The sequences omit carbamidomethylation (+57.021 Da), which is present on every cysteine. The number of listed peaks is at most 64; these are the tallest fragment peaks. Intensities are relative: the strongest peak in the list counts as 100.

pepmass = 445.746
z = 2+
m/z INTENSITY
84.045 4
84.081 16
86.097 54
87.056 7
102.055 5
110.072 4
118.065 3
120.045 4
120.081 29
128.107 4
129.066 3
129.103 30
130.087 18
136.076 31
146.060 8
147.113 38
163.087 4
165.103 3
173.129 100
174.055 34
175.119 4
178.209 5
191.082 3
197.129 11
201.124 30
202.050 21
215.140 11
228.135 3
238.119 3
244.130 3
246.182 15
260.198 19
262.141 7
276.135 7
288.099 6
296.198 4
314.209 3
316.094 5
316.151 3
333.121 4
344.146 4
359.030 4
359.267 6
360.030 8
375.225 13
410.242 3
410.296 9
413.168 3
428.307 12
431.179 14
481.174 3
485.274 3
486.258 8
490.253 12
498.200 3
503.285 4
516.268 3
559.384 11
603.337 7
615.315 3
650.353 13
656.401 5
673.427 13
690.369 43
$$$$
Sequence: SISIN(deam)DIK, probability 0.99
PTMs: deamidation on N5
Formula: C38H67N9O15
Theoretical neutral mass: 889.4757 Da
Measured neutral mass: 889.477 Da
Order taken from the database: S1-I2
Annotation:
m/z 84.081: K-NH3 immonium
m/z 86.097: L/I immonium
m/z 129.103: y1-H2O
m/z 130.087: y1-NH3
m/z 147.113: y1
m/z 173.129: a2
m/z 201.124: b2
m/z 260.198: y2
m/z 296.198: int. ISI-H2O
m/z 314.209: int. ISI
m/z 316.151: int. SIN(deam)
m/z 344.146: int. IN(deam)D
m/z 375.225: y3
m/z 431.179: int. SIN(deam)D
m/z 490.253: y4
m/z 516.268: b5
m/z 603.337: y5
m/z 690.369: y6

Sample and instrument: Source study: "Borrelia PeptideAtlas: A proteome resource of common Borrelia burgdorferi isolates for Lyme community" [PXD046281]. Species of origin: Borreliella burgdorferi. The sample: run type: fraction series; strain: B31-5A4; extract: total proteome, high pH reversed-phase fractionation; fraction: fraction 10.